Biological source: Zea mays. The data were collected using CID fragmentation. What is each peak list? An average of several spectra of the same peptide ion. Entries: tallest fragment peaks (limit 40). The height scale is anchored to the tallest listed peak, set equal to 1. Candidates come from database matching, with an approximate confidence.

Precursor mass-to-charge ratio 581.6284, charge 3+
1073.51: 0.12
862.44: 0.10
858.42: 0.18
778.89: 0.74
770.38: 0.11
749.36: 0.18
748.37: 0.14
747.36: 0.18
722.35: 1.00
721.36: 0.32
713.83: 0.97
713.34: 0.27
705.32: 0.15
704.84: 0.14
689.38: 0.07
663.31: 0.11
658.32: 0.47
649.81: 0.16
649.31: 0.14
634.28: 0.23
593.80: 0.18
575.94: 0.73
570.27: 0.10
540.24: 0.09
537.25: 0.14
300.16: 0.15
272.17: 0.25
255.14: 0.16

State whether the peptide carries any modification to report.
No.

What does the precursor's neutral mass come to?
Using (m/z − 1.00728) × 3, the mass is 1741.863 Da.

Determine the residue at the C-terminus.
Lysine, written K.

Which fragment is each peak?
  721.36 y7
  858.42 y8 +H
  1073.51 y10 +NT
  537.25 y10++
  593.80 y11++ +L
  658.32 y12++ +E
  722.35 y13++ +Q
  778.89 y14++ +L
  300.16 b2 +WL
  663.31 b11++
  713.83 b12++ +T
  649.31 y12-H2O++
  649.81 y12-NH3++
  713.34 y13-H2O++
  770.38 y14-NH3++
  540.24 b4-NH3
  272.17 a2
  575.94 prec-NH3+++

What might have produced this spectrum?
WLQELNTHSDTTVAK, very strong

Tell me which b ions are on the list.
b2, b11 and b12.